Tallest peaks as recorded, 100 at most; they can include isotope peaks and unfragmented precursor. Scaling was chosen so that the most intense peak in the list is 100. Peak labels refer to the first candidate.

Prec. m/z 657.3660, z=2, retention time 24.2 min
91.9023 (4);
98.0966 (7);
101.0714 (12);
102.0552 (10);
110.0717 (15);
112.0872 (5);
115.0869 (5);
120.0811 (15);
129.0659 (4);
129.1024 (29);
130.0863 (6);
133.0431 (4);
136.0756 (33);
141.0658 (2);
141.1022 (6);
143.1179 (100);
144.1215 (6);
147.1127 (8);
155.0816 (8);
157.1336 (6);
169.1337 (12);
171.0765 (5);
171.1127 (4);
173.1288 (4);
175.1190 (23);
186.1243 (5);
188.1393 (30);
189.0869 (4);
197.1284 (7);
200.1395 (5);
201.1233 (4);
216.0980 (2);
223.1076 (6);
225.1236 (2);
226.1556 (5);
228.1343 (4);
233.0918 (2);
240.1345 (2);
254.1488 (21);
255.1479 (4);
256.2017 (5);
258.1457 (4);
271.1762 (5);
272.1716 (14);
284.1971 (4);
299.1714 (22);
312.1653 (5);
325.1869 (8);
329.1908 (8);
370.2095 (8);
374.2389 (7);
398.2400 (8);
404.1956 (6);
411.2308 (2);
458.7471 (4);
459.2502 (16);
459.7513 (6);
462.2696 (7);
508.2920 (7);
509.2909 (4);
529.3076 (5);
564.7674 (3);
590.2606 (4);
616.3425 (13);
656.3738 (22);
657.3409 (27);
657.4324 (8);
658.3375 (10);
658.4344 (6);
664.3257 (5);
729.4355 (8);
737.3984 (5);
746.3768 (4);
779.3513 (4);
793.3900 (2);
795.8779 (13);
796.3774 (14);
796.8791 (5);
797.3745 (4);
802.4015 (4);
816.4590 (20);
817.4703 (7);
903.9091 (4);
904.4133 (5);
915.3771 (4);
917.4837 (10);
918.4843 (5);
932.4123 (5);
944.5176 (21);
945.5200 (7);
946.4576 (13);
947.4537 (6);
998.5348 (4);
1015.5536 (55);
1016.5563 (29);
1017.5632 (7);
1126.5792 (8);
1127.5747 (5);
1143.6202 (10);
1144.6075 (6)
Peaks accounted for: y1+ +R (175.1190); y2+ +P (272.1716); y3+ +G (329.1908); y5+ +TV (529.3076); y6+ +S (616.3425); y8+ +SL (816.4590); y9+ +Q (944.5176); y10+ +A (1015.5536); y11+ +Q (1143.6202); b1+ +[+57.0215]-L (171.1127); b2+ +Q (299.1714); b3+ +A (370.2095); y2-NH3+ (255.1479); y3-NH3+ (312.1653); y4-NH3+ (411.2308); y10-NH3+ (998.5348); y11-NH3+ (1126.5792); a1+ (143.1179); a2+ (271.1762); int. GP (155.0816); int. ST-H2O (171.0765); int. SL-CO (173.1288); int. ST (189.0869); int. SL (201.1233); int. QS (216.0980); int. TVG-H2O (240.1345); int. VGP (254.1488); int. TVG (258.1457); imm. Q (101.0714); imm. R-NH3 (112.0872); a1+ isotope (144.1215); y9+ isotope (945.5200); y10+ isotope (1016.5563); y10+ 2nd isotope (1017.5632); y11-NH3+ isotope (1127.5747)
Candidate: [+57.0215]-LQAQSLSTVGPR (0.85)
PTMs: carbamidomethylation on the N-terminus
Formula: C55H96N18O19
Intensity explained: 46%
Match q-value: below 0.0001
Protein: U4/U6.U5 tri-snRNP-associated protein 1 (SART1, O43290)
Residues: 374-385
Neutral mass: 1312.717 Da
Residues the ladder does not order: S5-L6, T8-V9

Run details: The sample under study is from Homo sapiens. Conditions of this sample: strain: HEK293T; material: cells; treatment: paclitaxel (mitotic arrest); time: mitosis; medium: DMEM with 10% fetal bovine serum; extract: anti-FLAG immunoprecipitation, in-gel digest. The digestion used trypsin. The spectra come from Q Exactive HF, and fragmentation was by HCD.